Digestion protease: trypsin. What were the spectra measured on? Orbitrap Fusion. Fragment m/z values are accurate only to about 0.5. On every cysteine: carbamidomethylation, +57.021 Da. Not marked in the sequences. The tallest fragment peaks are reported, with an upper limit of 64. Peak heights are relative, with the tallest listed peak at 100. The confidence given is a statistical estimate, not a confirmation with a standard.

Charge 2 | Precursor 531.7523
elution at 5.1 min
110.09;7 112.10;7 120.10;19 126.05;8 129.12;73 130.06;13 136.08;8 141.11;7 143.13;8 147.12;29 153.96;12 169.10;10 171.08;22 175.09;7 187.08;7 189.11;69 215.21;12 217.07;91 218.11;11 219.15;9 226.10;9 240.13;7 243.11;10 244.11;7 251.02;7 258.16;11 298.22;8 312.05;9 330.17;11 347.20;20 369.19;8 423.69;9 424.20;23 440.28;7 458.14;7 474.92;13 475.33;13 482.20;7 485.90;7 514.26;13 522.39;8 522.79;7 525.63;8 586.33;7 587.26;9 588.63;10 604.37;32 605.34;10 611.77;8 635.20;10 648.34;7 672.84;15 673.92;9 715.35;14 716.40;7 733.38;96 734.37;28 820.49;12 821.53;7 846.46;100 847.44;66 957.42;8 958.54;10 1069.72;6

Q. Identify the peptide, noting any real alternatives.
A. SEIEEQAEK - 99%

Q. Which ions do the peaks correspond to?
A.
147.12	y1+
347.20	y3+
475.33	y4+
604.37	y5+
733.38	y6+
846.46	y7+
424.20	y7++
217.07	b2+
330.17	b3+
129.12	y1-H2O+
258.16	y2-H2O+
458.14	y4-NH3+
586.33	y5-H2O+
587.26	y5-NH3+
715.35	y6-H2O+
957.42	y8-H2O+
189.11	a2+
522.79	parent-H2O++
605.34	y5+ 13C
734.37	y6+ 13C
847.44	y7+ 13C

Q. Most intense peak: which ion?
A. m/z 846.46: y7+, the last 7 residues (IEEQAEK), charge 1+.

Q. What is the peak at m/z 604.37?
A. Peak m/z 604.37 -> y5+: the last 5 residues (EQAEK), charge 1+.